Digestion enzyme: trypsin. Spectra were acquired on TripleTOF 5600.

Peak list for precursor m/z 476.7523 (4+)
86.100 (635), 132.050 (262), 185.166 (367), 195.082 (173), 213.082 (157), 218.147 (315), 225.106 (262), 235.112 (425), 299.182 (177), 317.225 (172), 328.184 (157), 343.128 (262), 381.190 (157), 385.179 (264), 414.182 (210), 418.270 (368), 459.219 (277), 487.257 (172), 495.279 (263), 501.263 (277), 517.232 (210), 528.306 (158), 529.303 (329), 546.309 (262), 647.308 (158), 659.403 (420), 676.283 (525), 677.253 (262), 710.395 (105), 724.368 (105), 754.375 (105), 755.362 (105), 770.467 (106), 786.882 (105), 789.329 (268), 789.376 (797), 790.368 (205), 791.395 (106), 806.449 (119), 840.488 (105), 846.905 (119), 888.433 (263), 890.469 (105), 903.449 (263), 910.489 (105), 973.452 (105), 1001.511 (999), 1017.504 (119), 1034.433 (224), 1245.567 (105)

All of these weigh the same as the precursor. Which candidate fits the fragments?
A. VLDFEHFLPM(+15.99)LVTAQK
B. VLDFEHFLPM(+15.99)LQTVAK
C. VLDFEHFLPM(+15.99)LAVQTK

(B)
Matched b and y ions by option: 6 for A, 9 for B and 6 for C.

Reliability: near certain, 99%
Annotated peaks: 86.10 is L/I immonium, 185.17 is a2, 218.15 is y2, 317.23 is y3, 328.18 is b3, 414.18 is int. FEH, 418.27 is y4, 501.26 is b8(2+), 528.31 is y5-H2O, 529.30 is y5-NH3, 659.40 is y6, 806.45 is y7, 888.43 is b7, 1001.51 is b8